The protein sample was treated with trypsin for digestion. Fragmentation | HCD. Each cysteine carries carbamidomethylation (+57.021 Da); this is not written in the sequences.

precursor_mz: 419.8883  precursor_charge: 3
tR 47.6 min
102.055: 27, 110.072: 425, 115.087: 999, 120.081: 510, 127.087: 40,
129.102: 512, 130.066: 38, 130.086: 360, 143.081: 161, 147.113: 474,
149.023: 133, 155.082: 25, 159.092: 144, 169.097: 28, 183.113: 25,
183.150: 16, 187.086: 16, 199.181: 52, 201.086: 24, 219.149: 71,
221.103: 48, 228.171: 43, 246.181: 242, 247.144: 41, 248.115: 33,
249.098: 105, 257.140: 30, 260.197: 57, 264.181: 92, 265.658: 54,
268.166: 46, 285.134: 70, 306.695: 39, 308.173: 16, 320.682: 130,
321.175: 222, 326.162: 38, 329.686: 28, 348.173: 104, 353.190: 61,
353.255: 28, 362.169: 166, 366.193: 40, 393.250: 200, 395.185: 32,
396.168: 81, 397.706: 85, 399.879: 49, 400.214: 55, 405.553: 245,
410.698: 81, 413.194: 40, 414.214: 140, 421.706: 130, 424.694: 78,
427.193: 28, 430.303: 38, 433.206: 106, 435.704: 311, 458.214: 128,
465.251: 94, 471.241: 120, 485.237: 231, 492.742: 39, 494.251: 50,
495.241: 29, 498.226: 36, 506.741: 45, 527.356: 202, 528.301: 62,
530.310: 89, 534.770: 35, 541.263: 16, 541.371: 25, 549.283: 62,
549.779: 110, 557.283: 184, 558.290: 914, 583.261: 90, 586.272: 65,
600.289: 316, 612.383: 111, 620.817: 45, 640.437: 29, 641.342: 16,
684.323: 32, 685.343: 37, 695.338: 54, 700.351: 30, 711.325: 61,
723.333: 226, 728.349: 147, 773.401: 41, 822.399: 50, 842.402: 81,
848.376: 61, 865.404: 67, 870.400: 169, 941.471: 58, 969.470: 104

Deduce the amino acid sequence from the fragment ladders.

At charge 3+, a precursor m/z of 419.8883 gives a neutral mass of 1256.643 Da.

y series read C-terminus first; origin at water plus a proton (19.018):
y1 147.113: +128.095 = K
y2 246.181: +99.068 = V
y3 393.250: +147.069 = F
y4 530.310: +137.060 = H
y6 773.401: +243.091 = a gap (could be D + Q, or E + N, or G + W, in either order)
From the final y ion to the full peptide (MH+): 484.25 = a stretch of undetermined residues

With a proton (1.007) as the starting point, the b ladder from the N-terminus reads:
b? 143.081: +142.074 = perhaps A + A
b? 600.289: +457.208 = a stretch of undetermined residues
b? 728.349: +128.060 = Q
b? 865.404: +137.055 = H
From the final b ion to the full peptide (MH+, water subtracted): 374.24 = a stretch of undetermined residues

Given the precursor mass, the b ion at 143.081 and the y ion at 773.401 break bonds that are 342.18 apart: a gap (could be R + W, in either order)
Given the precursor mass, the b ion at 600.289 and the y ion at 773.401 break bonds that are 115.03 apart: D

So far the sequence reads <142.074><342.18>DQHFVK, with masses in place of the unread parts.

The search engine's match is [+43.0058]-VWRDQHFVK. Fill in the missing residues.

142.074 Da is [+43.0058]-V, whose residues add up to 142.074.
342.18 Da is WR, whose residues add up to 342.180.
Whole peptide: calculated 1256.641 Da, measured 1256.643.

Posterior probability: 0.99
Annotation: 110.072 [imm H] | 115.087 [a1] | 120.081 [imm F] | 129.102 [y1-18] | 130.086 [y1-17] | 143.081 [b1] | 147.113 [y1] | 159.092 [imm W] | 219.149 [internal FV-28] | 228.171 [y2-18] | 246.181 [y2] | 247.144 [internal FV] | 257.140 [internal HF-28] | 265.658 [y4^2] | 285.134 [internal HF] | 321.175 [y5-17^2] | 329.686 [y5^2] | 393.250 [y3] | 413.194 [internal QHF] | 414.214 [p-17^3] | 424.694 [b6-17^2] | 433.206 [b6^2] | 458.214 [internal WRD] | 465.251 [y7^2] | 498.226 [b7-17^2] | 506.741 [b7^2] | 530.310 [y4] | 549.283 [y8-18^2] | 549.779 [y8-17^2] | 558.290 [y8^2] | 583.261 [b4-17] | 586.272 [internal WRDQ] | 600.289 [b4] | 641.342 [y5-17] | 700.351 [a5] | 711.325 [b5-17] | 728.349 [b5] | 773.401 [y6] | 848.376 [b6-17] | 865.404 [b6]